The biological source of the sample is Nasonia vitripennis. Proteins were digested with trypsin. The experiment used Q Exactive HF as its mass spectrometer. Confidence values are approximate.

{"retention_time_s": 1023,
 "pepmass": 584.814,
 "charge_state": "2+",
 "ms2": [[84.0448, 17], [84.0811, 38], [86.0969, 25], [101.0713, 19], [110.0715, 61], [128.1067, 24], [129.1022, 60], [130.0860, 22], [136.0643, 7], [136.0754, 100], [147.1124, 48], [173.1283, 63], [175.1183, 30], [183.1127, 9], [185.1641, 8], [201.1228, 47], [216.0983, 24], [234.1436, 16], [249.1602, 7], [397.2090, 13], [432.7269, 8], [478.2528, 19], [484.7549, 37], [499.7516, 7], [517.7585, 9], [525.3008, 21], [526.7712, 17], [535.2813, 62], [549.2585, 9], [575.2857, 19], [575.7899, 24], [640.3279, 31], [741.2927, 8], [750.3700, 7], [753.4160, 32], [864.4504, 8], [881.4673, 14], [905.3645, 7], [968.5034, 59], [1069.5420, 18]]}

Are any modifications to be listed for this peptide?
No, none to report.

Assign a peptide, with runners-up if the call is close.
VTSQIDKYSK
Probability correct: 0.99

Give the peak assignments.
y(1) +K at 147.1124; y(2) +S at 234.1436; y(3) +Y at 397.2090; y(4) +K at 525.3008; y(5) +D at 640.3279; y(6) +I at 753.4160; y(7) +Q at 881.4673; y(8) +S at 968.5034; y(8)^2+ at 484.7549; y(9) +T at 1069.5420; y(9)^2+ at 535.2813; b(2) +VT at 201.1228; y(1)-H2O at 129.1022; y(1)-NH3 at 130.0860; y(7)-NH3 at 864.4504; y(7)-NH3^2+ at 432.7269; y(9)-NH3^2+ at 526.7712; b(2)-H2O at 183.1127; a(2) at 173.1283; SQ internal at 216.0983; imm Q-NH3 at 84.0448; imm K-NH3 at 84.0811; imm L/I at 86.0969; imm Q at 101.0713; imm Y at 136.0754

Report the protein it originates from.
U4/U6 small nuclear ribonucleoprotein Prp31 (A0A7M7Q5B8), residues 63 to 72; the same sequence is also encoded elsewhere (other genes: 1).

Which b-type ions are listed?
b2.

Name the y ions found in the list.
y1, y2, y3, y4, y5, y6, y7, y8 and y9.